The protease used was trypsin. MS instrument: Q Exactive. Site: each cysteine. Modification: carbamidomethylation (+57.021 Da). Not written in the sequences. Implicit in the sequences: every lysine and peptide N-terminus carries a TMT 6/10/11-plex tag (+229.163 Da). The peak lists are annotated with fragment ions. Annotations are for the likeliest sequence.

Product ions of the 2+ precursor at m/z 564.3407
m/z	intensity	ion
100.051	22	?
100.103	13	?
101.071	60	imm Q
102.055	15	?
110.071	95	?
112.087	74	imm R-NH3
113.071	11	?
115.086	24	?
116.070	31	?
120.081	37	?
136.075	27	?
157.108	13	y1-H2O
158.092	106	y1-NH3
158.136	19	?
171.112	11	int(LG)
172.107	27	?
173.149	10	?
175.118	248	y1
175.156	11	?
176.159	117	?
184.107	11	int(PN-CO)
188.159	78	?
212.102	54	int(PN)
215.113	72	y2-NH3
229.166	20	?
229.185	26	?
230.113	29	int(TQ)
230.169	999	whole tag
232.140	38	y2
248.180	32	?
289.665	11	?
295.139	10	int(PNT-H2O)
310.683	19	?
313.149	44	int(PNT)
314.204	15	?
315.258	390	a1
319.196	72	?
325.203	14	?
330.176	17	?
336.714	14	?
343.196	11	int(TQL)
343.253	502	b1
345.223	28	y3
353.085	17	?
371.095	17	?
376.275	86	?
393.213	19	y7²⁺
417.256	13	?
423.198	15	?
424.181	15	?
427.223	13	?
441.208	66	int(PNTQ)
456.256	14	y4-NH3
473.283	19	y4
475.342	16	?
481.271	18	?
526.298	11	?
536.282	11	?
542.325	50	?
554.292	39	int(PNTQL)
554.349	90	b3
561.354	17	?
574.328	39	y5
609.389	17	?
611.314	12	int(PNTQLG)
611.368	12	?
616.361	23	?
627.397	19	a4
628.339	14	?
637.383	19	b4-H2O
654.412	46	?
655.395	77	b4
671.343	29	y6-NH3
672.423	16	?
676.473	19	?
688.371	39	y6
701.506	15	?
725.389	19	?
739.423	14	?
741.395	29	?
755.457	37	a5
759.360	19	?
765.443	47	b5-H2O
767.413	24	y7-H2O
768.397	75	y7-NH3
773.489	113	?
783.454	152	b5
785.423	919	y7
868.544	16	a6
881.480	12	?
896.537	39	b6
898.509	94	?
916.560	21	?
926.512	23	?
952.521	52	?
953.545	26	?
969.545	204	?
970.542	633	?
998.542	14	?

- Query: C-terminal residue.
  R, arginine.

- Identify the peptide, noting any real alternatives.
  * LPNTQLGR, probability 0.99

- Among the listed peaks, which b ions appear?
  b1, b3, b4, b5 and b6.

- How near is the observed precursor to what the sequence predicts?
  Against the calculated m/z of 564.3403, the error is +0.6 ppm.

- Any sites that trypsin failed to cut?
  Zero.